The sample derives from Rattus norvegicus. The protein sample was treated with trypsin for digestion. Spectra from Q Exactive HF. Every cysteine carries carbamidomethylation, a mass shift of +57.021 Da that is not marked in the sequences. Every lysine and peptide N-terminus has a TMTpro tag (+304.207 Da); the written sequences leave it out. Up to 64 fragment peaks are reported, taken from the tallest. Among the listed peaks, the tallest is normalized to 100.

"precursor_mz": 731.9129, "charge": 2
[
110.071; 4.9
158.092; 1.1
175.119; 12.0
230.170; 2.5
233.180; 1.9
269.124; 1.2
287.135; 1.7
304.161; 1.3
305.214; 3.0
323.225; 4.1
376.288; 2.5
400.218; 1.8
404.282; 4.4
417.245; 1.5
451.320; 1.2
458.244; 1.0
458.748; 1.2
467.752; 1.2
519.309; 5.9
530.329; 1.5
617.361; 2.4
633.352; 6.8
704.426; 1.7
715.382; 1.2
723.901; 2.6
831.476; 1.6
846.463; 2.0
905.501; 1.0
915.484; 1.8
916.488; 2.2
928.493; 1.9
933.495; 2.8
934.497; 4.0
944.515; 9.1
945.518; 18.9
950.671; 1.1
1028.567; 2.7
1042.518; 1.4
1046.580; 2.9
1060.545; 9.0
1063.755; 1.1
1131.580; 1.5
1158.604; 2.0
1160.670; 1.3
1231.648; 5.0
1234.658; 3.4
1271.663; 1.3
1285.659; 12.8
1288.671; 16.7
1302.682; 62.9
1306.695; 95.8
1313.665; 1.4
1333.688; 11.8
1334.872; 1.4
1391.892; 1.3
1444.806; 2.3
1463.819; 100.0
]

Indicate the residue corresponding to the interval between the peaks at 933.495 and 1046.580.
A difference of 113.085 is observed; it matches leucine or isoleucine (L/I), residue mass 113.084.

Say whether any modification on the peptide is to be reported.
No, none.

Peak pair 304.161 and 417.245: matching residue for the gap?
The residue mass of leucine or isoleucine (L/I) is 113.084, which matches the gap of 113.084.

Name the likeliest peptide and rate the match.
- VDNVNSIIER, confident

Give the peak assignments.
y1-NH3+ (158.09), y1+ (175.12), y2-NH3+ (287.14), y2+ (304.16), cleaved tag (305.21), a1+ (376.29), y3-NH3+ (400.22), b1+ (404.28), y3+ (417.25), b2+ (519.31), y4+ (530.33), y5+ (617.36), b3+ (633.35), b5+ (846.46), a6+ (905.50), b6-H2O+ (915.48), b6+ (933.50), y8+ (944.52), b7-H2O+ (1028.57), y9-NH3+ (1042.52), b7+ (1046.58)

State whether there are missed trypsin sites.
There are none.